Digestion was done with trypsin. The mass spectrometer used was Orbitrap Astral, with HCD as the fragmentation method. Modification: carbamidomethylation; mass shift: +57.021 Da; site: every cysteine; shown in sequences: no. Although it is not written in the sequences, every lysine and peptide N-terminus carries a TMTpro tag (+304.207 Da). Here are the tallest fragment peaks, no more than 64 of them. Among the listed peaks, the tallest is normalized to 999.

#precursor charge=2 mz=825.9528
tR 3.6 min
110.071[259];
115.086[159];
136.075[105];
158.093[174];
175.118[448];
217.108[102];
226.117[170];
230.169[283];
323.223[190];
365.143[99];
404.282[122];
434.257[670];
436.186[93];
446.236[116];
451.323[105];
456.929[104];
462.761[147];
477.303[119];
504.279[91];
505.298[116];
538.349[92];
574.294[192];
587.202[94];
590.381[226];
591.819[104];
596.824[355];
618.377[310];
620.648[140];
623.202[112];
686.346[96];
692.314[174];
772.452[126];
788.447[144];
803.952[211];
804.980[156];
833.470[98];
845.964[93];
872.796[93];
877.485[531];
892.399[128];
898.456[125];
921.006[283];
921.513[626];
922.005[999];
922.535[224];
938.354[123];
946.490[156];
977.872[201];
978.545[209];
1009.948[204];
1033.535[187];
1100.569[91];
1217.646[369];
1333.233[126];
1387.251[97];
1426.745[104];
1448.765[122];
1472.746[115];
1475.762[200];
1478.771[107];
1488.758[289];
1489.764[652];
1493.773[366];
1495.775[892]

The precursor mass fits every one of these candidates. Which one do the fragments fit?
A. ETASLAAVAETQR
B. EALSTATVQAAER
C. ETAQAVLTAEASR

Option B.

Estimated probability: 0.99
Peak identities: 175.118 -> y1; 446.236 -> y4; 574.294 -> y5; 946.490 -> y9; 1033.535 -> y10; 1217.646 -> y12; 434.257 -> b1; 505.298 -> b2; 618.377 -> b3; 877.485 -> b6; 978.545 -> b7; 158.093 -> y1-NH3; 788.447 -> b5-H2O; 477.303 -> a2; 590.381 -> a3